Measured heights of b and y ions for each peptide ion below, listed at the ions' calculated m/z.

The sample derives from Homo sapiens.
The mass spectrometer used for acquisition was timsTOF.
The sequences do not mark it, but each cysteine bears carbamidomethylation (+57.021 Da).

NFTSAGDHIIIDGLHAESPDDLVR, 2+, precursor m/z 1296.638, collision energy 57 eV
387.271 | 1.00 y3
801.410 | 0.76 y7
943.427 | 0.76 b9
1056.511 | 0.68 b10
1284.622 | 0.69 b12
1308.654 | 0.49 y12

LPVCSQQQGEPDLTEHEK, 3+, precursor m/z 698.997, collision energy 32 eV
276.155 | 0.14 y2
310.213 | 0.29 b3
378.698 | 0.29 y6²⁺
413.214 | 0.31 y3
436.211 | 0.35 y7²⁺
470.243 | 0.25 b4
484.738 | 0.61 y8²⁺
542.257 | 0.28 y4
557.275 | 0.24 b5
577.770 | 0.26 y10²⁺
643.305 | 0.20 y5
685.334 | 0.30 b6
756.389 | 0.27 y6
813.374 | 0.12 y14²⁺
813.392 | 0.15 b7
871.416 | 0.20 y7
893.389 | 0.16 y15²⁺
941.451 | 0.11 b8
968.468 | 1.00 y8
991.450 | 0.23 y17²⁺
998.472 | 0.25 b9
1097.511 | 0.10 y9
1127.515 | 0.31 b10
1154.532 | 0.33 y10
1282.591 | 0.26 y11

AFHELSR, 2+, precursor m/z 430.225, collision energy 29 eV
356.172 | 0.63 b3
375.235 | 0.66 y3
485.214 | 0.32 b4
504.278 | 1.00 y4
641.337 | 0.41 y5
788.405 | 0.72 y6

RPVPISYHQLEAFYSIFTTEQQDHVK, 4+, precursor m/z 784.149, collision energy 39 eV
282.187 | 0.48 b5²⁺
353.230 | 0.17 b3
383.240 | 0.48 y3
498.267 | 0.28 y4
539.793 | 0.99 b9²⁺
596.335 | 0.16 b10²⁺
616.799 | 0.80 y10²⁺
626.326 | 0.35 y5
650.398 | 0.90 b6
660.857 | 0.29 b11²⁺
696.375 | 0.83 b12²⁺
716.857 | 0.30 y12²⁺
754.384 | 0.53 y6
769.909 | 1.00 b13²⁺
798.389 | 0.59 y13²⁺
813.462 | 0.42 b7
851.441 | 0.28 b14²⁺
871.923 | 0.51 y14²⁺
883.427 | 0.44 y7
894.957 | 0.26 b15²⁺
950.521 | 0.23 b8
971.963 | 0.07 y16²⁺
984.474 | 0.31 y8
1078.579 | 0.43 b9
1085.522 | 0.33 y9
1232.591 | 0.28 y10

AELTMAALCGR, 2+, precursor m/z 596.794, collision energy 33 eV
392.171 | 0.74 y3
415.219 | 0.65 b4
505.255 | 0.11 y4
546.259 | 0.76 b5
576.292 | 0.92 y5
647.329 | 1.00 y6
778.370 | 0.77 y7
879.418 | 0.56 y8
961.448 | 0.61 b9
992.502 | 0.92 y9
1018.470 | 0.77 b10

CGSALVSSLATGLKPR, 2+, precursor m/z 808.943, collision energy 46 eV
305.091 | 0.48 b3
376.129 | 1.00 b4
400.267 | 0.40 y3
489.213 | 0.63 b5
570.372 | 0.42 y5
588.281 | 0.52 b6
671.420 | 0.44 y6
742.457 | 0.55 y7
855.541 | 0.31 y8
942.573 | 0.17 y9
946.466 | 0.41 b10
1029.605 | 0.43 y10
1128.674 | 0.39 y11

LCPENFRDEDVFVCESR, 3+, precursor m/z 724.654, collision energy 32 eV
274.122 | 0.28 b2
551.224 | 0.14 y4
638.767 | 0.33 b10²⁺
650.293 | 0.18 y5
761.835 | 0.19 b12²⁺
779.851 | 0.29 y12²⁺
797.361 | 0.13 y6
811.369 | 0.18 b13²⁺
836.873 | 0.25 y13²⁺
896.429 | 0.12 y7
901.394 | 0.37 y14²⁺
949.921 | 1.00 y15²⁺
955.906 | 0.18 b15²⁺
1029.936 | 0.25 y16²⁺